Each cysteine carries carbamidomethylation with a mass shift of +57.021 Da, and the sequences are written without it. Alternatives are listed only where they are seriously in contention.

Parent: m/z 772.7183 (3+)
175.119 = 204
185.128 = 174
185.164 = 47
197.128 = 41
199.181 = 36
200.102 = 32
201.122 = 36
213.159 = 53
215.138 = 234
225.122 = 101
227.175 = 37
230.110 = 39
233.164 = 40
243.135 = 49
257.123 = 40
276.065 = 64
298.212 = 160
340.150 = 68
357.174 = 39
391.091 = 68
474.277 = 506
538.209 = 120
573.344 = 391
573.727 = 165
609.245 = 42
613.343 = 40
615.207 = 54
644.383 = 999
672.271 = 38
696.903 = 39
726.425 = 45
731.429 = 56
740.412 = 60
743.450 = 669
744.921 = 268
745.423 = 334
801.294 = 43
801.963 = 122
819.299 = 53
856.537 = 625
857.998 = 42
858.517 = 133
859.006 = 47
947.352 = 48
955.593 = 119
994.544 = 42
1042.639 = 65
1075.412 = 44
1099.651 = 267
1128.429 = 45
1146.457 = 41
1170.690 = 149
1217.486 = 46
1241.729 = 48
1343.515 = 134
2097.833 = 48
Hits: {"ELDCDWQQAAGSVLVAVGK[GG]R": "99%"}
Formula: C98H158N30O33S
Matched intensity: 72%
Bond coverage: 14 of 19
Protein match: Maestro heat-like repeat-containing protein family member 1 (Mroh1, E0CZ22)
Residues: 101-120
Species: Mus musculus
Fragment ions:
mz,ion
644.38,y5
743.45,y6
856.54,y7
474.28,y3
573.34,y4
1099.65,y10
215.14,a2
175.12,y1
1170.69,y11
1343.52,b12-H2O
955.59,y8
225.12,b2-H2O
340.15,b3-H2O
391.09,internal-DCD
1042.64,y9
276.07,internal-DC
740.41,y14-H2O^2+
615.21,b5-H2O
819.30,b6
213.16,internal-VL
243.14,b2
1241.73,y12
947.35,b7
185.16,internal-VL-CO
1217.49,b10
726.43,y6-NH3
1128.43,b9-H2O
1075.41,b8
801.29,b6-H2O
1146.46,b9
257.12,internal-QQ
200.10,internal-QA

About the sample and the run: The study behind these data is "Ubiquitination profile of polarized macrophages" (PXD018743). In terms of species, the sample is from Mus musculus. Conditions of this sample: material: macrophages; treatment: vehicle (PBS); extract: K-ε-GG ubiquitin remnant peptide enrichment. Proteins were proteolysed with trypsin. Data were collected with HCD fragmentation on Q Exactive.